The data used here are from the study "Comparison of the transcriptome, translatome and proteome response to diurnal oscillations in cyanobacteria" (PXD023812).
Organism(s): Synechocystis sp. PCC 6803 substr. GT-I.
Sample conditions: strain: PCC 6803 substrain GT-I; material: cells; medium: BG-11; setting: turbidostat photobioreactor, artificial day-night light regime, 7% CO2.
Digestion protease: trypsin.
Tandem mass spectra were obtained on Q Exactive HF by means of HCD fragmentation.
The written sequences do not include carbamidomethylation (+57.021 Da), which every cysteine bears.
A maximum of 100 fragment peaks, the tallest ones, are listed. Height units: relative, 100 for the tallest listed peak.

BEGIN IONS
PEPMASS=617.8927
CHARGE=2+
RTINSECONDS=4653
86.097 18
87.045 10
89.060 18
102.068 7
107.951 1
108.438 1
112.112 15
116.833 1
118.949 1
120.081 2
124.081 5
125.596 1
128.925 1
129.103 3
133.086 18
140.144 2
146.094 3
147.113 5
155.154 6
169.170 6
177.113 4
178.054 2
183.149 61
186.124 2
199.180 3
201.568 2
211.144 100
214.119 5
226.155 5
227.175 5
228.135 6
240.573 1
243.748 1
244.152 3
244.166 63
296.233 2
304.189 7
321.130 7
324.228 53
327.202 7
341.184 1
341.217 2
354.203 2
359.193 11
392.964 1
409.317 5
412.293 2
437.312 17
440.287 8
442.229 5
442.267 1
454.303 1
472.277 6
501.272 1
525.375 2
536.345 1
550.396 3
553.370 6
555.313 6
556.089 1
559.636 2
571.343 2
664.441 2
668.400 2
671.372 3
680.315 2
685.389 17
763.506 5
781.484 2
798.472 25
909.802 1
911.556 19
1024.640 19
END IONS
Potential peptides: {"[Delta:H(2)C(2)]-LALLLNVIDPK": "90%"}
Modifications: an acetaldehyde adduct on the N-terminus | Bond coverage: 9 of 10 | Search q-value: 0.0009 | From protein: Magnesium-chelatase subunit ChlI (chlI, P51634) | Position in protein: 29-39 | Taxon: Synechocystis sp. | Observed mass: 1233.771 Da | Order not fixed by the main ion series: L1-A2
Marked peaks:
- 147.113: y(1) +K
- 244.166: y(2) +P
- 359.193: y(3) +D
- 472.277: y(4) +I
- 571.343: y(5) +V
- 685.389: y(6) +N
- 798.472: y(7) +L
- 911.556: y(8) +L
- 1024.640: y(9) +L
- 211.144: b(2) +[Delta:H(2)C(2)]-LA
- 324.228: b(3) +L
- 437.312: b(4) +L
- 550.396: b(5) +L
- 664.441: b(6) +N
- 763.506: b(7) +V
- 129.103: y(1)-H2O
- 226.155: y(2)-H2O
- 341.184: y(3)-H2O
- 112.112: a(1)
- 183.149: a(2)
- 296.233: a(3)
- 409.317: a(4)
- 186.124: internal NV-CO
- 199.180: internal LL-CO
- 214.119: internal NV
- 227.175: internal LL
- 228.135: internal LN
- 327.202: internal LNV
- 341.217: internal LLN
- 440.287: internal LLNV
- 442.229: internal NVID
- 454.303: internal LLLN
- 86.097: immonium L/I